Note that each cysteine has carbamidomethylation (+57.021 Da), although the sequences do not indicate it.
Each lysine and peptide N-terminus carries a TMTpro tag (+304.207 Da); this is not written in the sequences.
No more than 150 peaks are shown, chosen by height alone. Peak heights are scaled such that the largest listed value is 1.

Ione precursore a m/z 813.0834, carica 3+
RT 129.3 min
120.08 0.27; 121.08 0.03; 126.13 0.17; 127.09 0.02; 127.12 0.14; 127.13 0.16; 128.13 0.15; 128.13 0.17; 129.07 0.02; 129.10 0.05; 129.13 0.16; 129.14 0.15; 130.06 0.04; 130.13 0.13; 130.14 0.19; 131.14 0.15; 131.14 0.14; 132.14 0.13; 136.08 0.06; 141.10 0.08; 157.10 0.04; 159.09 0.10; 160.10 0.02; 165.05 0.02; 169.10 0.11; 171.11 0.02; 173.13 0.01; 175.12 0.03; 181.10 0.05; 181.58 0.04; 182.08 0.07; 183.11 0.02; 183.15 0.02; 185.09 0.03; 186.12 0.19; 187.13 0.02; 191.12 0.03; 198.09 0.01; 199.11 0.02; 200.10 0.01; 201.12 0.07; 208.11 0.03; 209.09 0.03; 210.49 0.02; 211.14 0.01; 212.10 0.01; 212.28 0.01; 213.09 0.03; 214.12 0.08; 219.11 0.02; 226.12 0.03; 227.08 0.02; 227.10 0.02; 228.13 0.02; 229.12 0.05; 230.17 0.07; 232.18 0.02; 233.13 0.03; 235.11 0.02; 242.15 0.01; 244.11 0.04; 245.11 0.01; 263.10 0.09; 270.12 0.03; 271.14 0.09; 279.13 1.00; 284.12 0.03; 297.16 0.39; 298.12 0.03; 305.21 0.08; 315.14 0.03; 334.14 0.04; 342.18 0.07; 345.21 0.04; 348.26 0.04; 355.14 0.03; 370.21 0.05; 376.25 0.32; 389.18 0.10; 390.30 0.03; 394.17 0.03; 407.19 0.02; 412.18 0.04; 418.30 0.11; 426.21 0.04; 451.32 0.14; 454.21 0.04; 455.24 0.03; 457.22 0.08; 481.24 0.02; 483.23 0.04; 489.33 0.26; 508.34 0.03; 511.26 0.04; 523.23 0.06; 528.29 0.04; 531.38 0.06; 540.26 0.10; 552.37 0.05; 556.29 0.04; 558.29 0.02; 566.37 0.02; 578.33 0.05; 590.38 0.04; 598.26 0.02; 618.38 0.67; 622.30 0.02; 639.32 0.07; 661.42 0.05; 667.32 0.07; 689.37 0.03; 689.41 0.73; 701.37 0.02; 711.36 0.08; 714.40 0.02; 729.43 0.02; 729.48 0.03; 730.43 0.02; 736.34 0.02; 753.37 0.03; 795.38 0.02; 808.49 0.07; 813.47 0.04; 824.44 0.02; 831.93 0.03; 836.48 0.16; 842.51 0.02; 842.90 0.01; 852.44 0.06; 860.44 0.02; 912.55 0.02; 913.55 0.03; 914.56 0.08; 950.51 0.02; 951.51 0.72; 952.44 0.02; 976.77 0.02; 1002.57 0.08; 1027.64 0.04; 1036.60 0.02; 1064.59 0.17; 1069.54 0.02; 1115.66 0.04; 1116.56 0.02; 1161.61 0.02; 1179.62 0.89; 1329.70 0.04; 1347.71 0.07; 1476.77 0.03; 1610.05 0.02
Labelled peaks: y1 at 182.08; y2 at 279.13; y3 at 407.19; b1 at 376.25; b2 at 489.33; b3 at 618.38; b4 at 689.41; b5 at 836.48; b6 at 951.51; b7 at 1064.59; b8 at 1179.62; b10 at 1347.71; y3-H2O at 389.18; b8-H2O at 1161.61; b10-H2O at 1329.70; a1 at 348.26; a3 at 590.38; a4 at 661.42; a5 at 808.49; a7 at 1036.60; internal GV-CO at 129.10; internal PA-CO at 141.10; internal GV at 157.10; internal PA at 169.10; internal DP-CO at 185.09; internal VN-CO at 186.12; internal AF-CO at 191.12; internal AQ at 200.10; internal DL-CO at 201.12; internal DP at 213.09; internal VN at 214.12; internal AF at 219.11; internal QP at 226.12; internal VQ at 228.13; internal DL at 229.12; internal FD-CO at 235.11; internal WG at 244.11; internal FD at 263.10; internal GVN at 271.14; internal DPA at 284.12; internal PAQ at 297.16; internal QW at 315.14; internal AFD at 334.14; internal NVQ at 342.18; internal GVNV at 370.21; internal DPAQ at 412.18; internal WGVN at 457.22; internal PAQW at 483.23; internal PAQWG at 540.26; internal PAQWGV at 639.32; immonium F at 120.08; immonium Y at 136.08; immonium W at 159.09; whole tag at 305.21; reporter ion at 126.13; reporter ion at 127.12; reporter ion at 127.13; reporter ion at 128.13; reporter ion at 128.13; reporter ion at 129.13; reporter ion at 129.14; reporter ion at 130.13; reporter ion at 130.14; reporter ion at 131.14; reporter ion at 131.14; reporter ion at 132.14; immonium F 13C at 121.08; immonium W 13C at 160.10; internal VN-CO 13C at 187.13; internal WG 13C at 245.11
Proposed peptide: ALEAFDLDPAQWGVNVQPY 0.99
Chemical formula: C107[13C]7H166N24[15N]2O33; Precursor error: -0.1 ppm; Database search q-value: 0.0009; Species: Mus musculus

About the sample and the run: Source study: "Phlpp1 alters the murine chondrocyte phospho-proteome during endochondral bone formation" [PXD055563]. Sample from Mus musculus. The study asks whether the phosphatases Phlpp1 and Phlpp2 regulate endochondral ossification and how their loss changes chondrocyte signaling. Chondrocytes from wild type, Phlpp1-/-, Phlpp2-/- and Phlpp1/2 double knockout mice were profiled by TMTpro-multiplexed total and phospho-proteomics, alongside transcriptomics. Recorded for this sample: material: chondrocytes; extract: total protein (unenriched); fraction: 05. The enzyme used for digestion was trypsin. Instrument | Orbitrap Fusion Lumos.